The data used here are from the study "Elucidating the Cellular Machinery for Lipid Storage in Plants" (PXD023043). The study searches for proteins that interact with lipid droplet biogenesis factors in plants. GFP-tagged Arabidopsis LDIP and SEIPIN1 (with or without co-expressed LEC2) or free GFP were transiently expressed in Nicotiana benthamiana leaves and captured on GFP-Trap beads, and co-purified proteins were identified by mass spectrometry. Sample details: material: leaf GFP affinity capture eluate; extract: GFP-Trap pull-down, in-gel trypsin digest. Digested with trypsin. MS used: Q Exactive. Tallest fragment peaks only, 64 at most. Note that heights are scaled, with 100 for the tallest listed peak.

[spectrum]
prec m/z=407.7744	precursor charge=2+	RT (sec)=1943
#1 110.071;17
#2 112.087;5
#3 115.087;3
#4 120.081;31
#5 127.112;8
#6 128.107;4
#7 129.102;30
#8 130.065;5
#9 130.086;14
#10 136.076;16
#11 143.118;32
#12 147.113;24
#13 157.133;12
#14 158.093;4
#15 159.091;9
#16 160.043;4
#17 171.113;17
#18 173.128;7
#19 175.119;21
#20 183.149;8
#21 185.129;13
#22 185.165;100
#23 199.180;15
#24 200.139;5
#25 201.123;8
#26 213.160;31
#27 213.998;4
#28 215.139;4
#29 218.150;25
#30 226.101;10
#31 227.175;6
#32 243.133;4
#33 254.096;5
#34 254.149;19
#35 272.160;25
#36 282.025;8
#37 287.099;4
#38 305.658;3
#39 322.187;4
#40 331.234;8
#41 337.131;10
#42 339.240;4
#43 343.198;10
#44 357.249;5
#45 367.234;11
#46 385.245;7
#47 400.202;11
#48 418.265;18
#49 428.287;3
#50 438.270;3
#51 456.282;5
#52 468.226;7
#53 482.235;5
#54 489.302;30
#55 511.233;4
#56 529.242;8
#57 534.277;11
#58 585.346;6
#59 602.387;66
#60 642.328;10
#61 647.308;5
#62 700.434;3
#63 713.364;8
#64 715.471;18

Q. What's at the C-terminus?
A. Lysine, K.

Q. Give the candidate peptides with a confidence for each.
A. VLLASLAK
Probability correct: 99%

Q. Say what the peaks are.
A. 129.10 = y1-H2O, 130.09 = y1-NH3, 147.11 = y1, 157.13 = internal-LA-CO, 185.13 = internal-LA, 185.17 = a2, 199.18 = internal-LL-CO, 200.14 = y2-H2O, 201.12 = y2-NH3, 213.16 = b2, 218.15 = y2, 227.18 = internal-LL, 254.15 = internal-LAS-H2O, 272.16 = internal-LAS, 331.23 = y3, 343.20 = internal-ASLA, 385.25 = internal-LLAS, 418.27 = y4, 489.30 = y5, 602.39 = y6, 715.47 = y7

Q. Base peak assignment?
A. The annotation at m/z 185.165 is a2, which stands for the first 2 residues (VL), charge 1+, minus CO.

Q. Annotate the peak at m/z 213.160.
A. m/z 213.160 represents b2, namely the first 2 residues (VL), charge 1+.